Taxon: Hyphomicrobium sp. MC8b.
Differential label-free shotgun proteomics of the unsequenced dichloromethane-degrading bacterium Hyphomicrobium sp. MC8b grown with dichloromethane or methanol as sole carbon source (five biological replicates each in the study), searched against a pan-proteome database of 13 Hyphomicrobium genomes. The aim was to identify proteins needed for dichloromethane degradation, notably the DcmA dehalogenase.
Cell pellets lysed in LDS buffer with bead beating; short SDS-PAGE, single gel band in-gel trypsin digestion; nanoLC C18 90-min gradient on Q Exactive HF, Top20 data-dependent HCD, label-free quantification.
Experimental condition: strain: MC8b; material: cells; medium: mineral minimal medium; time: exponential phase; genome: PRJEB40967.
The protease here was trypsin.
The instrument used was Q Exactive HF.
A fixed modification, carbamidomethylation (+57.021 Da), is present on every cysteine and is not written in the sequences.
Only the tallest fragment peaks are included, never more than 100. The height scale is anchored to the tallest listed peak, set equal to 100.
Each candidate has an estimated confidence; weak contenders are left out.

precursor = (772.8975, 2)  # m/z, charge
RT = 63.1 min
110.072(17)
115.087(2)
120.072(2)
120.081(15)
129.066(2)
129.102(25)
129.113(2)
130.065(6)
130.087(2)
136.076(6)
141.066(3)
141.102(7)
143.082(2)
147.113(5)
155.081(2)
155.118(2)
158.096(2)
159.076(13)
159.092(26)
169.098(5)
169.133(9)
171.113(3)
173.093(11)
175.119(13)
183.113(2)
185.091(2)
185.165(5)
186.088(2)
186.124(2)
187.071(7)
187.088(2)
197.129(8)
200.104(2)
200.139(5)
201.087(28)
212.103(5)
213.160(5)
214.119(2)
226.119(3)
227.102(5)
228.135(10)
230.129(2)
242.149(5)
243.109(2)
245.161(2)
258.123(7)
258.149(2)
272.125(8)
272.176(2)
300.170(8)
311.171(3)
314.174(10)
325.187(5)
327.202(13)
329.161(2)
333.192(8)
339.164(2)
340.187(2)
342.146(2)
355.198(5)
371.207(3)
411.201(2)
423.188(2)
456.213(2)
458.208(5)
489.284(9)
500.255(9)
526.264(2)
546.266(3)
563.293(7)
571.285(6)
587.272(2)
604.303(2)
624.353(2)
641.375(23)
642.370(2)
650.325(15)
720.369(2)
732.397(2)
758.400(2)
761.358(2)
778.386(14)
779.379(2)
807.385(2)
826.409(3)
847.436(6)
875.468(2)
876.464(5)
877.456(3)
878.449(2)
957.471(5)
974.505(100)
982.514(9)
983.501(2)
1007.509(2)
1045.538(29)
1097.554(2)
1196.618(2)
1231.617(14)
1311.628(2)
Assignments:
mz,ion
175.119,y1 +R
563.293,y5
650.325,y6 +S
778.386,y7 +Q
877.456,y8 +V
974.505,y9 +P
1045.538,y10 +A
1231.617,y11 +W
201.087,b2 +AE
314.174,b3 +I
500.255,b4 +W
571.285,b5 +A
982.514,b9
546.266,y5-NH3
761.358,y7-NH3
957.471,y9-NH3
878.449,b8-NH3
173.093,a2
129.066,internal GA
141.102,internal AP-CO
169.098,internal AP
169.133,internal PV-CO
185.091,internal SP
197.129,internal PV
200.139,internal VQ-CO
228.135,internal VQ
230.129,internal WA-CO
258.123,internal WA
272.176,internal IW-CO
300.170,internal IW
325.187,internal PVQ
371.207,internal IWA
129.113,imm. R
136.076,imm. Y
159.092,imm. W
Sequence: AEIWAPVQSPYGAR
Certainty: 0.99
Precursor error: +1.4 ppm
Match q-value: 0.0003
Source protein: Isoquinoline 1-oxidoreductase, beta subunit (SAMN04488557_2727, A0A1I7NQ50)
Protein positions: 398-411